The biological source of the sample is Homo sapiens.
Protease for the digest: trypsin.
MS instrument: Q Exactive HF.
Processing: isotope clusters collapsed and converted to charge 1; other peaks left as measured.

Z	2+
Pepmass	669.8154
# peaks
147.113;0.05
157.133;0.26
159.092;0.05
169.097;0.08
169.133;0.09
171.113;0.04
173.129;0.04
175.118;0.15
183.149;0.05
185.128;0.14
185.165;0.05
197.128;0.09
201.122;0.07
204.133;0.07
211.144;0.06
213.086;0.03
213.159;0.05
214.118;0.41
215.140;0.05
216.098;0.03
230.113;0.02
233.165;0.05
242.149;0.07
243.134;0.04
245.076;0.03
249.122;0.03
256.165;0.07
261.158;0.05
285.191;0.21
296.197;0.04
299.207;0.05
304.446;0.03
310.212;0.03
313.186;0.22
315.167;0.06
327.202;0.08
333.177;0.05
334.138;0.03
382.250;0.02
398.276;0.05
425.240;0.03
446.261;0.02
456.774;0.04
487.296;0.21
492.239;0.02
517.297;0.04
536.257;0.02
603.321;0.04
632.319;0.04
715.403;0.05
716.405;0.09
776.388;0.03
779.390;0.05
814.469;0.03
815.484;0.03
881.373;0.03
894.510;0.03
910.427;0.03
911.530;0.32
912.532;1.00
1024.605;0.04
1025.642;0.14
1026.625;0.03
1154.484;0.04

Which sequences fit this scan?
ALEDMFDALEGK, probability 0.99

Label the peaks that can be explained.
mz,ion
147.11,y1+
204.13,y2+
333.18,y3+
446.26,y4+
517.30,y5+
632.32,y6+
779.39,y7+
910.43,y8+
1154.48,y10+
185.13,b2+
315.17,y3-H2O+
157.13,a2+